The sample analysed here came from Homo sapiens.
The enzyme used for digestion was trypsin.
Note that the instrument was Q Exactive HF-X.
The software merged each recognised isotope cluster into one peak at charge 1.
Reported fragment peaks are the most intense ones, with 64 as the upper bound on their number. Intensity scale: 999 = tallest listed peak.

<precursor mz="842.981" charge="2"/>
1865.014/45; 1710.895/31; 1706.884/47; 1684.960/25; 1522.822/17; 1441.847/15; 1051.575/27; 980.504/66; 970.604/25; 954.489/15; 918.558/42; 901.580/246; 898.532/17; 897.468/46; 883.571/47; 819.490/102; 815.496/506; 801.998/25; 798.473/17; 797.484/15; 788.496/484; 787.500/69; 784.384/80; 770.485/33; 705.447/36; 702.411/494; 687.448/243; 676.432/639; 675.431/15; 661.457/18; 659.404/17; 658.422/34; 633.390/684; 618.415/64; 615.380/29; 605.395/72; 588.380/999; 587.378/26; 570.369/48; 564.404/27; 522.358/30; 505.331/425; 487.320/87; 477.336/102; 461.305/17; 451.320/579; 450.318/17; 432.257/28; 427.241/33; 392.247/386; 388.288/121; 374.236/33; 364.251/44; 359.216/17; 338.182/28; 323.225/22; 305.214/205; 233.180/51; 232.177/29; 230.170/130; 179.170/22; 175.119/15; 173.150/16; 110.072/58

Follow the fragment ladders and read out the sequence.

The precursor at m/z 842.981, charge 2+, has a neutral mass of 1683.947 Da.

y-ion series, C-terminus onward, starting at 19.018 (water plus a proton):
y1 451.320: +432.302 = K(+304.21)
y2 588.380: +137.060 = H
y3 687.448: +99.068 = V
y4 788.496: +101.048 = T
y5 901.580: +113.084 = L/I
What remains between the final y ion and the whole peptide (MH+)? 783.37 = a stretch that the mass alone does not identify

Series: b; read from: N-terminus; start: a proton (1.007):
b1 392.247: +391.240 = S with the terminal +304.21
b2 505.331: +113.084 = L/I
b3 633.390: +128.059 = Q
b4 784.384: +150.994 = C(+47.98)
b5 897.468: +113.084 = L/I

With a calculated mass of 1683.947 Da, [+304.2071]-SIQC[+47.9847]LTVHK[+304.2071] is the matched peptide. The steps do not tell L from I, so the letters chosen there are not shown by the ladders.

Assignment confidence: 90%
Ion assignments:
y2	588.380
b3	633.390
y1	451.320
y4	788.496
b2	505.331
b1	392.247
y5	901.580
y3	687.448
cleaved tag	305.214
a2	477.336
b2-H2O	487.320
b4	784.384
a3	605.395
b6-H2O	980.504
immonium H	110.072
y2-H2O	570.369
y5-H2O	883.571
b5	897.468
a1	364.251
y4-H2O	770.485
b3-H2O	615.380
TVH internal	338.182
parent	1684.960